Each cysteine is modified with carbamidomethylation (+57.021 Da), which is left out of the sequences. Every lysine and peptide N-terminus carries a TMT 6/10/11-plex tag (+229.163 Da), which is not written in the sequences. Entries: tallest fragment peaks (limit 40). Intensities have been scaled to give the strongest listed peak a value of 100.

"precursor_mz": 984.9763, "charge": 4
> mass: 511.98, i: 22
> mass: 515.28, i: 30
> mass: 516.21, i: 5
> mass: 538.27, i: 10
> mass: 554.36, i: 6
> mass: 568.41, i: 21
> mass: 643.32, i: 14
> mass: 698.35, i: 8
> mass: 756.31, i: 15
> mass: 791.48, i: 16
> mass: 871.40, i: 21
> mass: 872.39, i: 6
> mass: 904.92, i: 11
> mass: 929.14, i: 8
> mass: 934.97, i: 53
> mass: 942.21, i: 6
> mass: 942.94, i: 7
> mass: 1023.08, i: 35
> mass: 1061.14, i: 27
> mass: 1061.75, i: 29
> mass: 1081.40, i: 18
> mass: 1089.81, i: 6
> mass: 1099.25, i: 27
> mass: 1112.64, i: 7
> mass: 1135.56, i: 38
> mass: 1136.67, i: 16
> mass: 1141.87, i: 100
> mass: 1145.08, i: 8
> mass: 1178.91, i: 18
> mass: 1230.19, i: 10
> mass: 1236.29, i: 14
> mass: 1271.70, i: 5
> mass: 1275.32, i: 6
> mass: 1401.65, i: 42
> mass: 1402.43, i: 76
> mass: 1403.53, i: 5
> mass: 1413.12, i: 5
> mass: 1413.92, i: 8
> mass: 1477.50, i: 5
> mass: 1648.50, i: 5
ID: HGNPNSEGLPYWPVM[Oxidation]DHDEQYLQLDIQPSVGR
Posterior probability: 0.90
Formula: C171[13C]4H259N46[15N]O55S | Monoisotopic mass: 3935.8740 Da | Protein's organism: Mus musculus | Precursor neutral mass: 3935.876 Da | Residues whose order the peaks leave open: H1-N3, P4-G8, P10-Y11, P13-Q20, Q23-L24, P28-V30, G31-R32
Fragment ions:
mz,ion
511.98,b(8)++
515.28,y(5)
516.21,y(5) isotope
538.27,b(3)
568.41,b(9)++
643.32,y(6)
698.35,b(11)++
756.31,y(7)
791.48,b(12)++
871.40,y(8)
872.39,y(8) isotope
904.92,b(21)+++
934.97,y(23)+++
1023.08,b(24)+++
1061.14,b(25)+++
1099.25,b(26)+++
1112.64,y(10)
1135.56,b(9)
1136.67,b(9) isotope
1141.87,b(27)+++
1178.91,y(20)++
1236.29,b(30)+++
1271.70,y(21)++
1275.32,b(20)++
1401.65,y(23)++
1413.12,b(22)++

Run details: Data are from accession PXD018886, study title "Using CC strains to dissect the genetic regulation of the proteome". The sample is from Mus musculus. Digested with trypsin. Instrument used: Orbitrap Fusion Lumos. Fragmentation used: CID. Fragment masses are of low resolution, good to about 0.5 m/z.